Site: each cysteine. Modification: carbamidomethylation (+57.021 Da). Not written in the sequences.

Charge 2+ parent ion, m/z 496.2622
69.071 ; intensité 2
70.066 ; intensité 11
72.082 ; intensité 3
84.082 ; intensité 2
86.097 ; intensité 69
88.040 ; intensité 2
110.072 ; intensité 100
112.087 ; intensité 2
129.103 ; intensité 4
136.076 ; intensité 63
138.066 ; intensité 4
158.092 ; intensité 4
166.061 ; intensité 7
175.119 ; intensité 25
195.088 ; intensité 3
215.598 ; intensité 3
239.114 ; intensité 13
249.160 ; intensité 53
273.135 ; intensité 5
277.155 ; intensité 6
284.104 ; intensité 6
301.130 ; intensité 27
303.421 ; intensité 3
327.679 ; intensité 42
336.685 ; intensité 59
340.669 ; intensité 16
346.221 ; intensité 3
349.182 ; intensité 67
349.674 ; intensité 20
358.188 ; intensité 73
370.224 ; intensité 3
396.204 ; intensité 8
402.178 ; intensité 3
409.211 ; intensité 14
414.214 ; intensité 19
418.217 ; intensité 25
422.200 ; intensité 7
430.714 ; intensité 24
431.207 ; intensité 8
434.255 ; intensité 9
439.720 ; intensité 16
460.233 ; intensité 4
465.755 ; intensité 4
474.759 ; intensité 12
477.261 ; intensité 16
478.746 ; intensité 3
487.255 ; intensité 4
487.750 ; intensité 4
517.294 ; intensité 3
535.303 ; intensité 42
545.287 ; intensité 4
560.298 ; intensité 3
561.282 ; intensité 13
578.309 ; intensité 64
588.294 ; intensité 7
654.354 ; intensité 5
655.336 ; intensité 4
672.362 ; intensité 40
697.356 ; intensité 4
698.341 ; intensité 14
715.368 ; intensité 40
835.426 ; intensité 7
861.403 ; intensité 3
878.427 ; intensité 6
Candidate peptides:
1. IYHTMK(carb)R, probability 0.90
Mods: carbamylation on K6 | Bonds covered: 6 of 6 | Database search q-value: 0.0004 | Precursor neutral mass: 990.510 Da | Order not fixed by the main ion series: none
Assigned peaks: 175.119 y1 | 346.221 y2 | 477.261 y3 | 578.309 y4 | 715.368 y5 | 358.188 y5++ | 878.427 y6 | 439.720 y6++ | 277.155 b2 | 414.214 b3 | 158.092 y1-NH3 | 460.233 y3-NH3 | 560.298 y4-H2O | 561.282 y4-NH3 | 697.356 y5-H2O | 698.341 y5-NH3 | 349.182 y5-H2O++ | 349.674 y5-NH3++ | 861.403 y6-NH3 | 430.714 y6-H2O++ | 431.207 y6-NH3++ | 396.204 b3-H2O | 249.160 a2 | 487.255 parent-H2O++ | 487.750 parent-NH3++ | 239.114 int. HT | 273.135 int. YH-CO | 301.130 int. YH | 402.178 int. YHT | 86.097 imm L/I | 110.072 imm H | 112.087 imm R-NH3 | 136.076 imm Y

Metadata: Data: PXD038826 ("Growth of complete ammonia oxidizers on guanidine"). Sample: Candidatus Nitrospira inopinata. Peptides were produced with trypsin as the protease. For these measurements the instrument was Q Exactive HF and fragmentation was done by HCD.